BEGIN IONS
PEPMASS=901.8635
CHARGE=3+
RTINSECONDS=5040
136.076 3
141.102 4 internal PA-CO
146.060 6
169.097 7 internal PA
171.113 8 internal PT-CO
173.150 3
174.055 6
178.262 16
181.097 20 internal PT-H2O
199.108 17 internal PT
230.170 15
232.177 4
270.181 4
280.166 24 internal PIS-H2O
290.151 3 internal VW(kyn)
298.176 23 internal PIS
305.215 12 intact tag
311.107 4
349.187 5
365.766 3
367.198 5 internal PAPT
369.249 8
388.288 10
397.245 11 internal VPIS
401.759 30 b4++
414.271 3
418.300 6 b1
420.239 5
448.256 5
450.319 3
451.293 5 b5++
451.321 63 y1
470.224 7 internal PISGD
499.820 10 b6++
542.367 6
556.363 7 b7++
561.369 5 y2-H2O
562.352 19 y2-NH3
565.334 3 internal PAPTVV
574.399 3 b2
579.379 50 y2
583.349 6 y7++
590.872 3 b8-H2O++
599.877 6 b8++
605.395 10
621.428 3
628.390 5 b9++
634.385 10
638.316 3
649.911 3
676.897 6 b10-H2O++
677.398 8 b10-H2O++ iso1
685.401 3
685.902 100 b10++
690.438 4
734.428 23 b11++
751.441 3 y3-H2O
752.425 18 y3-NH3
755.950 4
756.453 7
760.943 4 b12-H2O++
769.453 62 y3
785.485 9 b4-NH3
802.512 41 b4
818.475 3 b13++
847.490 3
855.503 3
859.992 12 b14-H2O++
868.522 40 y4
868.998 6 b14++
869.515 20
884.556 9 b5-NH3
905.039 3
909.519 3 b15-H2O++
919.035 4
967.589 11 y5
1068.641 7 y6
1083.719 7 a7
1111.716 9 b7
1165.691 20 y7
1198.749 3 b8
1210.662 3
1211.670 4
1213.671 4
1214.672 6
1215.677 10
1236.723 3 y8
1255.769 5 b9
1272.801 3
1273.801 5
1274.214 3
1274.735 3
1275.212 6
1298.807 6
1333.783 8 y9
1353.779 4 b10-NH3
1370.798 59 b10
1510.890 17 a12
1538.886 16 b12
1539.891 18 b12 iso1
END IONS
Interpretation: (tmtpro)-LRLDVPISGDPAPTVVW(kyn)QK(tmtpro) - 0.90
Chemical formula: C111[13C]14H205N27[15N]4O34 | Calculated monoisotopic mass: 2702.5616 Da | Mass error: +2.6 ppm | Protein: Myosin-binding protein C, cardiac-type (Mybpc3, O70468) | Position in protein: 663-681 | Order taken from the database: L3-D4

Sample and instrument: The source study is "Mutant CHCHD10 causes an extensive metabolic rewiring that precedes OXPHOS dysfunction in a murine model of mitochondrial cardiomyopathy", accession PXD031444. The sample was sourced from Mus musculus. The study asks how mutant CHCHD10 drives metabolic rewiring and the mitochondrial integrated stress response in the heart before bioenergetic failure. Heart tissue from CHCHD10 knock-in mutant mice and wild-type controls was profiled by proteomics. Sample conditions: material: heart. Protein cleavage by trypsin. MS/MS on Orbitrap Fusion Lumos, fragmentation by HCD.